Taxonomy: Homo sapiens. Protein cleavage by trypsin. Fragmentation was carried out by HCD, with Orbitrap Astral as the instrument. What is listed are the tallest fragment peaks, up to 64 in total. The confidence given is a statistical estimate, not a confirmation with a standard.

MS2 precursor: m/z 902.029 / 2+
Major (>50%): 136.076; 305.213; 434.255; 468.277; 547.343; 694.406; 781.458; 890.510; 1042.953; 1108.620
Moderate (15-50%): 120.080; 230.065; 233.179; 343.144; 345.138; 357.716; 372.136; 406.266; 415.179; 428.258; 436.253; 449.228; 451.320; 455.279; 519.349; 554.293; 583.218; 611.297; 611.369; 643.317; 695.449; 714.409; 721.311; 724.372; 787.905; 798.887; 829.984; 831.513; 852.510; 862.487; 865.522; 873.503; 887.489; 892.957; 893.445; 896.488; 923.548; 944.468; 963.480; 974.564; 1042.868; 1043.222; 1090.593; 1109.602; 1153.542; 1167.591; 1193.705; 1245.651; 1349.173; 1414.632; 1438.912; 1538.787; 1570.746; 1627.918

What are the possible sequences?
{"(+304.21)-EIFSVLDLMK(+304.21)": "99%"}

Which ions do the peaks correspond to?
451.32 = y1, 695.45 = y3, 923.55 = y5, 434.26 = b1, 547.34 = b2, 694.41 = b3, 1108.62 = b7, 862.49 = b5-H2O, 1090.59 = b7-H2O, 406.27 = a1, 519.35 = a2, 120.08 = immonium F, 305.21 = whole tag

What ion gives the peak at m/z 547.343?
mz=547.343; ion=b2; description=the first 2 residues (EI), charge 1+

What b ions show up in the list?
b1, b2, b3 and b7.

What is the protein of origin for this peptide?
T-complex protein 11-like protein 1 (TCP11L1, Q9NUJ3), residues 214 to 223.